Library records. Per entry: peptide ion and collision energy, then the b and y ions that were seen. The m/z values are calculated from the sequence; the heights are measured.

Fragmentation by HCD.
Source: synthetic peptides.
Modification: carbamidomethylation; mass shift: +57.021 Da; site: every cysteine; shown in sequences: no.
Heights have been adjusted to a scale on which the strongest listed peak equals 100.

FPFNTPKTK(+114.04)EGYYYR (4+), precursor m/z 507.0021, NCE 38
175.119 34 y1
245.128 39 b2
251.126 4 y3^2
338.182 52 y2
392.197 2 b3
501.246 100 y3
507.256 5 y11^3
597.283 4 y8^2
607.287 3 b5
652.835 15 b10^2
661.330 12 y9^2
664.309 29 y4
681.346 22 b11^2
709.857 52 y10^2
721.330 69 y5
760.381 14 y11^2
817.402 8 y12^2
850.373 36 y6
890.936 9 y13^2
1092.511 12 y7
1193.559 23 y8
1304.663 2 b10
1321.654 4 y9
1361.685 2 b11
1418.706 9 y10

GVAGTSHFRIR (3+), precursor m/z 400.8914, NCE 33
157.097 14 b2
175.119 22 y1
228.134 2 b3
288.203 4 y2
364.719 6 y5^2
408.235 6 y6^2
458.759 4 y7^2
487.270 27 y8^2
513.778 10 b10^2
522.789 100 y9^2
591.373 1 y4
728.431 1 y5
757.363 4 b8

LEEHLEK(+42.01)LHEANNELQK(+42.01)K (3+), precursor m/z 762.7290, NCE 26
147.113 95 y1
243.134 40 b2
317.218 47 y2
445.277 23 y3
509.235 27 b4
558.361 32 y4
586.309 92 b9^2
626.818 38 y10^2
650.830 47 b10^2
683.360 29 y11^2
686.349 34 b11^2
768.412 29 y12^2
801.446 29 y6
832.934 84 y13^2
864.913 92 b14^2
889.476 100 y14^2
915.489 31 y7
921.468 77 b7
958.005 75 y15^2
985.484 97 b16^2
986.527 48 y8
1022.527 42 y16^2
1034.552 39 b8
1115.569 45 y9

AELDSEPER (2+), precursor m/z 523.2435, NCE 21
175.119 3 y1
201.087 81 b2
314.171 20 b3
401.214 30 y3
423.204 41 y7^2
429.198 12 b4
487.725 6 y8^2
516.230 4 b5
530.257 12 y4
617.289 37 y5
645.273 9 b6
732.316 68 y6
845.400 100 y7
974.443 2 y8

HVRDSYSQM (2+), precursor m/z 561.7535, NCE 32
150.058 55 y1
237.135 34 b2
254.635 3 b4^2
278.117 18 y2
298.151 17 b5^2
365.149 6 y3
379.683 44 b6^2
393.236 12 b3
423.199 98 b7^2
487.228 96 b8^2
508.263 26 b4
595.295 28 b5
758.358 99 b6
845.390 100 b7
886.372 44 y7
973.449 46 b8
985.441 44 y8

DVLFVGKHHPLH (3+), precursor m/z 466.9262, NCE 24
156.077 14 y1
215.103 25 b2
252.140 3 y4^2
320.669 1 y5^2
328.187 8 b3
366.214 10 y3
413.228 10 y7^2
462.762 25 y8^2
475.255 2 b4
503.272 3 y4
517.283 1 b9^2
536.296 55 y9^2
592.838 100 y10^2
622.351 2 b11^2
640.331 4 y5
825.448 4 y7
924.516 2 y8

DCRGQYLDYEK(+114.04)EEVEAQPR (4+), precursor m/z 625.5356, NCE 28
175.119 6 y1
236.137 3 y4^2
272.172 38 y2
309.127 4 b5^2
350.193 6 y6^2
390.658 18 b6^2
400.230 15 y3
432.166 3 b3
447.200 13 b7^2
471.267 53 y4
504.714 11 b8^2
600.310 100 y5
617.246 34 b5
664.826 10 y10^2
699.378 30 y6
746.357 18 y11^2
780.309 62 b6
795.369 10 y18^3
803.871 41 y12^2
828.421 18 y7
836.357 4 b12^2
860.413 10 y13^2
893.393 25 b7
900.878 16 b13^2
950.413 7 b14^2
957.464 22 y8
1008.420 24 b8
1171.484 7 b9
1199.601 4 y9
1300.526 11 b10

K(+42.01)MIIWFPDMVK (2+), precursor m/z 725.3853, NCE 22
147.113 6 y1
246.181 4 y2
302.153 53 b2
377.222 4 y3
415.237 80 b3
528.321 46 b4
574.812 1 y9^2
589.301 33 y5
714.401 25 b5
736.370 50 y6
861.469 18 b6
922.449 100 y7
1035.533 86 y8
1073.549 1 b8
1148.617 78 y9
1204.589 4 b9
1279.658 7 y10
1303.658 6 b10

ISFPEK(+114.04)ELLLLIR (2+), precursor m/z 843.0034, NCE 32
175.119 6 y1
201.123 6 b2
288.203 5 y2
401.287 9 y3
514.371 8 y4
556.364 4 y8^2
620.885 2 y9^2
627.455 7 y5
669.411 100 y10^2
740.539 9 y6
742.945 33 y11^2
786.461 4 y12^2
816.425 1 b6
869.582 18 y7
945.468 1 b7
1111.720 12 y8
1171.636 1 b9
1240.762 9 y9
1284.720 1 b10
1337.815 36 y10
1484.884 3 y11
1571.916 1 y12

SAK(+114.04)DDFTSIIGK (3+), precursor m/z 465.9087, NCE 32
147.113 18 y1
159.076 27 b2
204.134 95 y2
215.655 2 y4^2
259.171 2 y5^2
309.695 4 y6^2
316.138 2 b5^2
317.218 100 y3
389.672 1 b6^2
401.214 18 b3
430.302 35 y4
440.196 2 b7^2
516.241 6 b4
517.334 95 y5
618.382 58 y6
631.268 17 b5
765.451 6 y7
778.337 18 b6
879.384 2 b7
880.477 3 y8
966.416 3 b8
995.504 5 y9

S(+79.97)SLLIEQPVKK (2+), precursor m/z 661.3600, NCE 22
147.113 20 y1
255.038 3 b2
275.208 11 y2
368.122 82 b3
471.329 33 y4
477.803 14 y8^2
481.206 35 b4
534.345 20 y9^2
577.861 23 y10^2
594.290 13 b5
599.388 21 y5
723.332 6 b6
728.430 69 y6
841.514 100 y7
954.598 60 y8
1175.607 5 b10

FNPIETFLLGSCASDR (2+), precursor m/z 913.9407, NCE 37
175.119 46 y1
262.119 61 b2
290.146 5 y2
359.171 11 b3
377.178 7 y3
448.215 7 y4
472.255 4 b4
608.246 9 y5
695.278 18 y6
752.299 100 y7
865.383 68 y8
978.467 51 y9
1125.536 39 y10
1226.583 51 y11
1355.626 58 y12
1450.703 3 b13
1468.710 9 y13
1565.763 15 y14